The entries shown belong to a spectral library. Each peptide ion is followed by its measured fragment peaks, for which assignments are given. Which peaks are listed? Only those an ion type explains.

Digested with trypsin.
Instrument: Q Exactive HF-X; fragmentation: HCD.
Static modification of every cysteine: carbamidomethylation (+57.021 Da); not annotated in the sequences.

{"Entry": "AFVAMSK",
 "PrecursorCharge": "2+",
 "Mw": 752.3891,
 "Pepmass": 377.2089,
 "peaks": {"120.083": [112, "immonium F"], "129.104": [237, "y_1-H2O"], "130.088": [252, "y_1-NH3"], "147.115": [999, "y_1"], "171.115": [11, "internal VA"], "191.121": [95, "a_2"], "216.138": [12, "y_2-H2O"], "219.116": [33, "b_2"], "234.148": [42, "y_2"], "365.190": [24, "y_3"], "436.229": [37, "y_4"], "535.298": [51, "y_5"]}}
Probability correct: 99%

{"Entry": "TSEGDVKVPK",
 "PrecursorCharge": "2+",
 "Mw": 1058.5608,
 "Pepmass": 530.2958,
 "peaks": {"102.057": [167, "immonium E"], "129.104": [999, "y_1-H2O"], "147.115": [287, "y_1"], "161.095": [566, "a_2"], "171.079": [260, "b_2-H2O"], "189.090": [606, "b_2"], "226.158": [168, "y_2-H2O"], "244.169": [953, "y_2"], "343.241": [145, "y_3"], "427.250": [284, "y_8-H2O++"], "436.255": [190, "y_8++"], "479.770": [340, "y_9++"], "521.286": [196, "parent-H2O++"], "742.458": [365, "y_7"], "816.424": [185, "b_8"], "871.505": [417, "y_8"]}}
Probability correct: 99%